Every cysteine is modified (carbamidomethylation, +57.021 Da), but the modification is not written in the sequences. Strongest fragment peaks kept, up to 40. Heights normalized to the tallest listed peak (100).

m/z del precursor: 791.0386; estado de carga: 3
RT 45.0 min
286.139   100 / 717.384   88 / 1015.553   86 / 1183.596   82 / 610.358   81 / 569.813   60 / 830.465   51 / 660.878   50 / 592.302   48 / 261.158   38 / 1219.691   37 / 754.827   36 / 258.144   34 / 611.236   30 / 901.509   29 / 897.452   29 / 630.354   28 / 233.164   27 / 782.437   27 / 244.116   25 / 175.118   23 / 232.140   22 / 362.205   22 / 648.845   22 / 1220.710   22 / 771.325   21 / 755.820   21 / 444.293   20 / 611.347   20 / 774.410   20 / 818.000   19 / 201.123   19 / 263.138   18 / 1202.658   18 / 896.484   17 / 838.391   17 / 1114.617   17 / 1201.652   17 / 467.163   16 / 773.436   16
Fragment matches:
286.14: internal ADV
717.38: y7
1015.55: y10
830.47: y8
258.14: internal GSI
901.51: y9
630.35: y6
175.12: y1
232.14: y2
444.29: y4
1202.66: y12 M+1
1114.62: y11
1201.65: y12
467.16: b4
Peptide: TM[Oxidation]M[Oxidation]ACGGSIQTSVNALSADVLGR - firm
PTMs: oxidation on M2 and oxidation on M3
Calculated monoisotopic mass: 2370.0978 Da
Precursor mass error: -1.6 ppm
Bonds covered: 11 of 22
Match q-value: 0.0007
From protein: T-complex protein 1 subunit eta (CCT7, Q99832)
Location: 322-344
Taxon: Homo sapiens
Measured neutral mass: 2370.094 Da
Order not shown by the fragments: T1-A4, C5-T11, A18-D19, V20-L21

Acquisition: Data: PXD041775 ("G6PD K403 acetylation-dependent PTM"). The sample was taken from Homo sapiens. Recorded for this sample: strain: HEK293T; material: immunoprecipitated Flag-tagged G6PD (gel band); extract: anti-Flag immunoprecipitation, in-gel tryptic digest. The enzyme used for digestion was trypsin. Acquisition: HCD on Q Exactive.